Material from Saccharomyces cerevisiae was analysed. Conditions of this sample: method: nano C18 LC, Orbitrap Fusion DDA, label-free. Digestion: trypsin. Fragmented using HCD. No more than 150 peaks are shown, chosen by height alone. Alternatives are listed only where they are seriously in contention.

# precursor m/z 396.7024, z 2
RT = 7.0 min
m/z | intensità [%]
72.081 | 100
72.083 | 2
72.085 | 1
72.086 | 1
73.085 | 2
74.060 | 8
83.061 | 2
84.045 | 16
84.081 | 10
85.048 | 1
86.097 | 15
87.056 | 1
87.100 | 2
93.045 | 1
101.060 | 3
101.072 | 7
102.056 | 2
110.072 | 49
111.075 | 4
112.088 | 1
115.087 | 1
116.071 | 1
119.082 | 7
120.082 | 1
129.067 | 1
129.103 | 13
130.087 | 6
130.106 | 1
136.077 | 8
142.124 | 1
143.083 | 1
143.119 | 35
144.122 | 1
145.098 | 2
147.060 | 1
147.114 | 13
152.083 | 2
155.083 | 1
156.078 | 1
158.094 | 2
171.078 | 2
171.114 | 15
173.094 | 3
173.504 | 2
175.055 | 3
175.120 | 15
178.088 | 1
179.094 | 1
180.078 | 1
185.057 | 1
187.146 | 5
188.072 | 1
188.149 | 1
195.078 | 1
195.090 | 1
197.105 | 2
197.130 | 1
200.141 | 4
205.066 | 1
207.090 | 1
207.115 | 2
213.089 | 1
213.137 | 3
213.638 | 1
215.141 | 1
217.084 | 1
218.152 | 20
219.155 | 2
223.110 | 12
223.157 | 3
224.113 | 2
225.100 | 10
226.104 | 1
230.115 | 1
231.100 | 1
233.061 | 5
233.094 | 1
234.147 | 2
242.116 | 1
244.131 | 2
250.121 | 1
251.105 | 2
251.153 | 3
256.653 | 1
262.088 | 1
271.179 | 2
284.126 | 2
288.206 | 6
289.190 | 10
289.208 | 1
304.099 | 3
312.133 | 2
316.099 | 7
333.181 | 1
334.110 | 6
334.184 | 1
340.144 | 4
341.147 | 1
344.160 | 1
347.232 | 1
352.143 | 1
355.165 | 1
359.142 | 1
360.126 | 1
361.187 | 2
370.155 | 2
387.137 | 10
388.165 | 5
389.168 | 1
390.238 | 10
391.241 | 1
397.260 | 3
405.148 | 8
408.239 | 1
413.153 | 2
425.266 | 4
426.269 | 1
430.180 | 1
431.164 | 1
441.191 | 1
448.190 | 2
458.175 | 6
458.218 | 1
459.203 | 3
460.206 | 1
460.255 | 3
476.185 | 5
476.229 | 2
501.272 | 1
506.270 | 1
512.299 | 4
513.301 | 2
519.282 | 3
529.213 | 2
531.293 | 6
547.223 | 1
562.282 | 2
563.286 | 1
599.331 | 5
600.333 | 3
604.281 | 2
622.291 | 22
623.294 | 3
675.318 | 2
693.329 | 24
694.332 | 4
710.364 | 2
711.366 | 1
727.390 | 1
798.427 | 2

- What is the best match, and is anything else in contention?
  VACETAAK (confident)

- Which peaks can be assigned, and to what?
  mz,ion
72.081,immonium V
143.119,a2
693.329,y7
622.291,y6
218.152,y2
84.045,immonium E-H2O
171.114,b2
147.114,y1
129.103,y1-H2O
390.238,y4
289.190,y3
84.081,immonium K-NH3
74.060,immonium T
405.148,internal ACET
316.099,internal CET-H2O
334.110,internal CET
130.087,y1-NH3
233.061,internal CE
694.332,y7 isotope
200.141,y2-H2O
175.055,internal AC
519.282,y5
173.094,internal TA
623.294,y6 isotope
304.099,internal ACE
102.056,immonium E
244.131,internal TAA
145.098,internal TA-CO
219.155,y2 isotope
675.318,y7-H2O
271.179,y3-H2O
604.281,y6-H2O
501.272,y5-H2O
213.089,internal ET-H2O
115.087,internal AA-CO
147.060,internal AC-CO
205.066,internal CE-CO
143.083,internal AA
130.106,y1-H2O isotope
231.100,internal ET
391.241,y4 isotope
155.083,internal TA-H2O
144.122,a2 isotope
85.048,immonium E-H2O isotope

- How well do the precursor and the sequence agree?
  The computed m/z is 396.6996; the error is therefore +6.9 ppm.

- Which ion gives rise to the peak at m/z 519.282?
  The peak at m/z 519.282 is assigned to y5, which represents the last 5 residues (ETAAK), charge 1+.

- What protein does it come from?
  S-adenosylmethionine synthase 2 (SAM2, P19358), residues 43 to 50; the same sequence is also encoded elsewhere (other genes: 1).

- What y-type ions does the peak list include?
  y1, y2, y3, y4, y5, y6 and y7.